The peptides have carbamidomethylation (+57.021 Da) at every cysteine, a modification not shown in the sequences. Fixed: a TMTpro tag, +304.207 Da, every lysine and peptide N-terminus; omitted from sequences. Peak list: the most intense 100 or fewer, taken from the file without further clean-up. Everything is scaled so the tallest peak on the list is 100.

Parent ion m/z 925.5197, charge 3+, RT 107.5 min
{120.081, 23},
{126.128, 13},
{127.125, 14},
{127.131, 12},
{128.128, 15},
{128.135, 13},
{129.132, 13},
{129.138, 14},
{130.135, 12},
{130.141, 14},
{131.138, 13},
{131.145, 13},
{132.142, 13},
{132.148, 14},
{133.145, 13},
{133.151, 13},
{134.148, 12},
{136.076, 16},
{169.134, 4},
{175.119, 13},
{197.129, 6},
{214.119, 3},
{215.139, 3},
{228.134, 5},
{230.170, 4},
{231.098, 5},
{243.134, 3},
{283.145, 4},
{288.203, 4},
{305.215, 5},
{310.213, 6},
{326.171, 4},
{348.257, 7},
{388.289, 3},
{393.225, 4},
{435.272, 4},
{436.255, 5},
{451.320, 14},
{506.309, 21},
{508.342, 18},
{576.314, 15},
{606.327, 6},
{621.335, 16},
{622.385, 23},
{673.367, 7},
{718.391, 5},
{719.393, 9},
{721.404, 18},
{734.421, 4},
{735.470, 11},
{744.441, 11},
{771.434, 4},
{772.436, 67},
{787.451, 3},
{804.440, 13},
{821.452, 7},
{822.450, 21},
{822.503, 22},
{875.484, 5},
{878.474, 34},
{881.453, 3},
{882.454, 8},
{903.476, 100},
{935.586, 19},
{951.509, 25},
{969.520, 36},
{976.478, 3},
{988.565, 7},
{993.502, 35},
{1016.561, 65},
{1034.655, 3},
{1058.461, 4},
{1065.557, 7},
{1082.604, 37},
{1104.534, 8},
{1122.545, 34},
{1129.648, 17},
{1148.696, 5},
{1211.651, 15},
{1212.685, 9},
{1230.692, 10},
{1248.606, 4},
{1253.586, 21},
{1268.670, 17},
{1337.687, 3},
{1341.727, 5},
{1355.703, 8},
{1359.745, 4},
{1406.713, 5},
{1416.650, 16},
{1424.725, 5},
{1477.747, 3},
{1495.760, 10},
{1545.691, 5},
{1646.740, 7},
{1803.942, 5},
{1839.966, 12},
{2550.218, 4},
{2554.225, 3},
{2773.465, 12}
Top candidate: MWVTFLEGSSALNVLSLNGK [near certain]
Theoretical neutral mass: 2773.5334 Da | Mass error: +1.4 ppm | Bond coverage: 16 of 19 | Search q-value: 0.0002 | Protein match: Synaptojanin-1 (Synj1, Q62910) | Location: 938-957 | Protein's organism: Rattus norvegicus | Precursor neutral mass: 2773.537 Da | Residues the ladder does not order: W2-V3, S10-L12
Peak labels:
| m/z | ion |
|---|---|
| 120.081 | F immonium |
| 126.128 | reporter ion |
| 127.125 | reporter ion |
| 127.131 | reporter ion |
| 128.128 | reporter ion |
| 128.135 | reporter ion |
| 129.132 | reporter ion |
| 129.138 | reporter ion |
| 130.135 | reporter ion |
| 130.141 | reporter ion |
| 131.138 | reporter ion |
| 131.145 | reporter ion |
| 132.142 | reporter ion |
| 132.148 | reporter ion |
| 133.145 | reporter ion |
| 133.151 | reporter ion |
| 134.148 | reporter ion |
| 305.215 | tag ion |
| 436.255 | b1 |
| 451.320 | y1 |
| 508.342 | y2 |
| 622.385 | y3 |
| 721.404 | b3 |
| 735.470 | y4 |
| 804.440 | b4-H2O |
| 822.450 | b4 |
| 822.503 | y5 |
| 935.586 | y6 |
| 951.509 | b5-H2O |
| 969.520 | b5 |
| 1034.655 | y7 |
| 1082.604 | b6 |
| 1148.696 | y8 |
| 1211.651 | b7 |
| 1268.670 | b8 |
| 1337.687 | b9-H2O |
| 1355.703 | b9 |
| 1424.725 | b10-H2O |
| 1495.760 | b11-H2O |
| 1839.966 | b14 |

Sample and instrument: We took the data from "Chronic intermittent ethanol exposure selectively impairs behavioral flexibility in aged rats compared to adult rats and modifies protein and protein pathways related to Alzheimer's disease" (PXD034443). Sampled organism(s): Rattus norvegicus. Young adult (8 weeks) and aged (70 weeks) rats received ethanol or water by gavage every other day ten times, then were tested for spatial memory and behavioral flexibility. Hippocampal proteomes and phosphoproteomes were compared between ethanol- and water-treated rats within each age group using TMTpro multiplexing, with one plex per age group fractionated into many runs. Conditions of this sample: material: hippocampus; time: young adult (8 weeks old at start); tmt mix: ethanol gavage and water gavage rats; fraction: 3. The proteins underwent trypsin digestion. Run on Q Exactive HF.